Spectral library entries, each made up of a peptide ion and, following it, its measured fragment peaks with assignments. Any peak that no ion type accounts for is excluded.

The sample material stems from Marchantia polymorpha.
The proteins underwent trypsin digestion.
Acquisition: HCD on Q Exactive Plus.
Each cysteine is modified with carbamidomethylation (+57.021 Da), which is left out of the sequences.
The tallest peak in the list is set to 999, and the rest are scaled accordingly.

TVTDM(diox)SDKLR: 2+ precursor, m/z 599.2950
173.128 (999) "a_2"
175.119 (187) "y_1"
201.123 (326) "b_2"
288.202 (57) "y_2"
302.169 (36) "b_3"
391.194 (56) "y_6²⁺"
416.297 (75) "y_3"
448.707 (100) "y_7²⁺"
490.228 (65) "y_8-H2O²⁺"
499.233 (577) "y_8²⁺"
548.766 (99) "y_9²⁺"
618.357 (78) "y_5"
781.386 (131) "y_6"
896.413 (209) "y_7"
979.451 (57) "y_8-H2O"
997.460 (863) "y_8"
Chance of being right: 0.90

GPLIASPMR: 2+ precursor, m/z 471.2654
104.053 (56) "M immonium"
112.086 (14) "R-NH3 immonium"
127.086 (359) "a_2"
155.081 (733) "b_2"
157.108 (13) "y_1-H2O"
157.133 (22) "int(IA-CO)"
158.091 (15) "y_1-NH3"
175.118 (150) "y_1"
183.148 (74) "int(PL-CO)"
185.128 (23) "int(IA)"
199.180 (44) "int(LI-CO)"
211.143 (46) "int(PL)"
227.175 (17) "int(LI)"
240.169 (147) "a_3"
250.154 (21) "b_3-H2O"
268.165 (489) "b_3"
353.253 (153) "a_4"
381.246 (40) "b_4"
386.184 (79) "y_3-NH3"
403.209 (85) "y_3"
424.289 (32) "a_5"
442.751 (21) "y_8²⁺"
452.285 (13) "b_5"
473.214 (31) "y_4-NH3"
490.243 (278) "y_4"
543.273 (37) "y_5-H2O"
561.280 (999) "y_5"
674.363 (609) "y_6"
787.446 (301) "y_7"
Chance of being right: 0.99

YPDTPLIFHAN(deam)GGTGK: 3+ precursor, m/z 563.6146
110.071 (292) "H immonium"
120.081 (342) "F immonium"
129.102 (228) "y_1-H2O"
130.086 (100) "y_1-NH3"
136.075 (999) "Y immonium"
147.112 (168) "y_1"
204.134 (77) "y_2"
216.098 (71) "int(GGT)"
233.128 (143) "a_2"
261.123 (83) "b_2"
296.122 (57) "int(PDT-H2O)"
312.190 (49) "int(TPL)"
314.134 (233) "int(PDT)"
324.226 (113) "int(PLI)"
371.676 (127) "y_8²⁺"
376.150 (53) "b_3"
419.223 (201) "y_5"
427.218 (88) "int(DTPL)"
445.211 (73) "y_9²⁺"
501.753 (63) "y_10²⁺"
509.259 (333) "y_15³⁺"
534.253 (225) "y_6"
558.291 (81) "y_11²⁺"
597.816 (46) "y_12-H2O²⁺"
605.286 (306) "y_7"
606.821 (482) "y_12²⁺"
637.350 (49) "int(PDTPLI)"
648.337 (54) "y_13-H2O²⁺"
657.346 (220) "y_13²⁺"
705.850 (83) "y_14-H2O²⁺"
714.858 (154) "y_14²⁺"
742.344 (236) "y_8"
763.380 (127) "y_15²⁺"
889.413 (267) "y_9"
1212.630 (104) "y_12"
Chance of being right: 0.99

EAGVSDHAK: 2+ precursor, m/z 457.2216
101.071 (12) "int(AG-CO)"
102.055 (115) "a_1"
110.071 (122) "H immonium"
129.066 (16) "int(AG)"
129.102 (615) "y_1-H2O"
130.086 (53) "y_1-NH3"
147.113 (92) "y_1"
157.097 (68) "int(GV)"
173.092 (380) "a_2"
183.076 (333) "b_2-H2O"
187.107 (14) "int(VS)"
200.139 (24) "y_2-H2O"
201.086 (96) "b_2"
201.123 (26) "y_2-NH3"
209.103 (92) "int(HA)"
218.150 (129) "y_2"
225.099 (10) "int(DH-CO)"
228.134 (16) "int(AGV)"
240.097 (28) "b_3-H2O"
244.129 (20) "int(GVS)"
253.093 (41) "int(DH)"
258.108 (64) "b_3"
279.137 (40) "y_5²⁺"
322.114 (56) "int(SDH-H2O)"
324.129 (24) "int(DHA)"
328.671 (81) "y_6²⁺"
337.198 (21) "y_3-H2O"
339.166 (40) "b_4-H2O"
340.124 (158) "int(SDH)"
348.176 (29) "y_7-H2O²⁺"
355.208 (283) "y_3"
392.701 (64) "y_8²⁺"
411.161 (163) "int(SDHA)"
426.200 (22) "b_5-H2O"
448.216 (240) "precursor-H2O²⁺"
452.226 (17) "y_4-H2O"
470.235 (119) "y_4"
539.256 (165) "y_5-H2O"
557.267 (999) "y_5"
638.318 (13) "y_6-H2O"
656.333 (85) "y_6"
678.279 (27) "b_7-H2O"
695.345 (43) "y_7-H2O"
713.356 (439) "y_7"
749.322 (18) "b_8-H2O"
767.329 (12) "b_8"
784.393 (54) "y_8"
Chance of being right: 0.99